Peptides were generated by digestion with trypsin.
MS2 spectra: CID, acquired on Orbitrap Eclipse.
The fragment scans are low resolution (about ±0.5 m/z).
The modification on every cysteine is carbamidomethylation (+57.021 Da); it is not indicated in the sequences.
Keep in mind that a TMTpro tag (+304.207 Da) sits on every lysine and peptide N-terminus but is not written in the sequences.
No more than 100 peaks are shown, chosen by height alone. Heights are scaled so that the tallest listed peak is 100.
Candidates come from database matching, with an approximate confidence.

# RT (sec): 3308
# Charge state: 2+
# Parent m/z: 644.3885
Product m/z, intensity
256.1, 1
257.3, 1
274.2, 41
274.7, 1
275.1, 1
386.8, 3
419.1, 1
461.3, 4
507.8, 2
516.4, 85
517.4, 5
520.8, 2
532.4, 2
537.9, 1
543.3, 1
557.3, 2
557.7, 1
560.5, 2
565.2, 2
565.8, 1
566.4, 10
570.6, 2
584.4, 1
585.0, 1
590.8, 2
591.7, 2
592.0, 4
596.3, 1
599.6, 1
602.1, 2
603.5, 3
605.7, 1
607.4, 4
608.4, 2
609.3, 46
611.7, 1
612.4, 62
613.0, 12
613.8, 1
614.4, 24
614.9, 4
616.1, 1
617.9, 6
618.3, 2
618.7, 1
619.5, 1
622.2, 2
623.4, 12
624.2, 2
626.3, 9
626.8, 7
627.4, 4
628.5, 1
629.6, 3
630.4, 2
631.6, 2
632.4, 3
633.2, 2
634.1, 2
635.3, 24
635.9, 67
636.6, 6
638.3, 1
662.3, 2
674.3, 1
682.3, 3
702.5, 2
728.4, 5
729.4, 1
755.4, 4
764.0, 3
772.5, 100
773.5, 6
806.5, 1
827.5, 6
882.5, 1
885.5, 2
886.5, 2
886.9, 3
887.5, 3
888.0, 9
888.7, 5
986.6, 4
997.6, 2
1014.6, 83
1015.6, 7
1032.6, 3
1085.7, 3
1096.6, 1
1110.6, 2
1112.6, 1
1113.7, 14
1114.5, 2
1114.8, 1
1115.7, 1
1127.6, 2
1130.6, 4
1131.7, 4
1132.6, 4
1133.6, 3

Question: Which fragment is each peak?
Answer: b4 = 772.5 | y4 = 516.4 | b6 = 1014.6 | y2 = 274.2 | precursor-H2O^2 = 635.3 | y5-NH3 = 614.4 | b7 = 1113.7 | b6+i = 1015.6 | y7 = 827.5 | b4+i = 773.5 | y4+i = 517.4 | y6 = 728.4 | b1 = 461.3 | a6 = 986.6 | b4-NH3 = 755.4 | a3 = 629.6 | a7 = 1085.7 | b2 = 560.5 | y6+i = 729.4

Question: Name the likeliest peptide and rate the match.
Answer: RVPDLEVR (confidence 0.99)